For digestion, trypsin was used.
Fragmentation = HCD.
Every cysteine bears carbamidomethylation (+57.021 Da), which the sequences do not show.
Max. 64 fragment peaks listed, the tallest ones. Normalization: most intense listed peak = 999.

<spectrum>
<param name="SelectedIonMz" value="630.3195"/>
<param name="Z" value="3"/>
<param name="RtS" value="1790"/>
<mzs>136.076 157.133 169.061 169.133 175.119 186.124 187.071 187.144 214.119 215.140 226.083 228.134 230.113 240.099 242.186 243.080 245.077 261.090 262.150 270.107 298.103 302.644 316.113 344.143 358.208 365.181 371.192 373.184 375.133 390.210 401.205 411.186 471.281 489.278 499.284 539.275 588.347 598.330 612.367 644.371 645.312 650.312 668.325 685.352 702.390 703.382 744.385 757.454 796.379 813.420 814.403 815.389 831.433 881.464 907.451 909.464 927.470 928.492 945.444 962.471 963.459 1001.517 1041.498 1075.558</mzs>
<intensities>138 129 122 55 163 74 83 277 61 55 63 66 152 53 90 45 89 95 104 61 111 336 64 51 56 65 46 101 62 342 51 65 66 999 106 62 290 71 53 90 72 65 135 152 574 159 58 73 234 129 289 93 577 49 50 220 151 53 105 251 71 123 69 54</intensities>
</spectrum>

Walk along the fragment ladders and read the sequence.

Precursor m/z 630.3195, charge 3+, neutral mass 1887.937 Da.

For the y series, read from the C-terminus and start from water plus a proton (19.018):
y1 175.119: +156.101 = R
y2 262.150: +87.031 = S
y3 390.210: +128.060 = Q
y4 489.278: +99.068 = V
y5 588.347: +99.069 = V
y6 702.390: +114.043 = N
y7 831.433: +129.043 = E
y8 962.471: +131.038 = M
y9 1075.558: +113.087 = L/I
Taking the last y ion from MH+ leaves 813.39 = a gap that this step does not resolve

With a proton (1.007) as the starting point, the b ladder from the N-terminus reads:
b(n) 187.071: +186.064 = a gap (could be W, or A + D, or E + G, in either order)
b(n) 316.113: +129.042 = E
b(n) 927.470: +611.357 = a gap that this step does not resolve

Joining the ladders at b 316.113 and y 1075.558: 498.28 = a gap that this step does not resolve

Result: [gap 186.064]E[gap 498.28]LMENVVQSR, incomplete where a mass is shown. I and L are not distinguished.

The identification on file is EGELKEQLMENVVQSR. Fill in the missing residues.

The gap of 186.064 is EG, calculated 186.064.
The gap of 498.28 is LKEQ, calculated 498.280.
Whole peptide: calculated 1887.936 Da, measured 1887.937.

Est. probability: 0.99
Explained peaks: b2-H2O at 169.061 | y1 at 175.119 | int(NV-CO) at 186.124 | b2 at 187.071 | int(NV) at 214.119 | int(VQ) at 228.134 | int(LK) at 242.186 | int(ME-H2O) at 243.080 | int(ME) at 261.090 | y2 at 262.150 | b3-H2O at 298.103 | b3 at 316.113 | int(EQL) at 371.192 | y3-NH3 at 373.184 | int(MEN) at 375.133 | y3 at 390.210 | b4-H2O at 411.186 | y4 at 489.278 | int(LKEQ) at 499.284 | y5 at 588.347 | b6-H2O at 668.325 | y6 at 702.390 | b7-H2O at 796.379 | y7-H2O at 813.420 | y7 at 831.433 | b8-H2O at 909.464 | b8 at 927.470 | y8-NH3 at 945.444 | y8 at 962.471 | b9-NH3 at 1041.498 | y9 at 1075.558